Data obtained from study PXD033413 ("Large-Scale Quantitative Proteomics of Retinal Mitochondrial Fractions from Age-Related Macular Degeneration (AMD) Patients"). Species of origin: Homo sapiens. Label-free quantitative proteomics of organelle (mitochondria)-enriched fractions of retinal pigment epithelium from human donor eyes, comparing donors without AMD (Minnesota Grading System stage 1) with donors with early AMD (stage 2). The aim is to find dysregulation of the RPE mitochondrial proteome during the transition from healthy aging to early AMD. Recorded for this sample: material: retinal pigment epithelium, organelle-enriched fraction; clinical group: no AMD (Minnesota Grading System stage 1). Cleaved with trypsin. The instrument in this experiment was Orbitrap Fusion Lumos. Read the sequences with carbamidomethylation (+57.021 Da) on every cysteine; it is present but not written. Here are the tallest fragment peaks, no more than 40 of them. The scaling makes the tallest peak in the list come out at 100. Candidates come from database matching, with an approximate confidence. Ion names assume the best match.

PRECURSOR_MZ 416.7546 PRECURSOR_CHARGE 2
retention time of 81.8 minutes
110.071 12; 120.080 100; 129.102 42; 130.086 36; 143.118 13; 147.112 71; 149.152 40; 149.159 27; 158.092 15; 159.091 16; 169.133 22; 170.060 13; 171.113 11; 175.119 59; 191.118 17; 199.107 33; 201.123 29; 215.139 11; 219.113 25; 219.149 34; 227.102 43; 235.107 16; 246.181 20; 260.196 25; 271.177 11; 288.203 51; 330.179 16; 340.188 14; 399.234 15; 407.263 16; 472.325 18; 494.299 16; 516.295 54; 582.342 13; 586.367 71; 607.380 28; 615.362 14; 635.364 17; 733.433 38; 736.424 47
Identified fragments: y1 at 175.119; y2 at 288.203; y4 at 472.325; y5 at 586.367; y6 at 733.433; y1-NH3 at 158.092; y2-NH3 at 271.177; a2 at 219.149; imm F at 120.080
Candidate sequences: {"VFNALIR": 0.99}
PTMs: none | Theoretical neutral mass: 831.4967 Da | Cleavages seen: 5 of 6 | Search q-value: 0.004 | Source protein: Mitochondrial 2-oxoglutarate/malate carrier protein (SLC25A11, Q02978) | Residues: 164-170 | Species: Homo sapiens | Peptide ends: one end was not made by the enzyme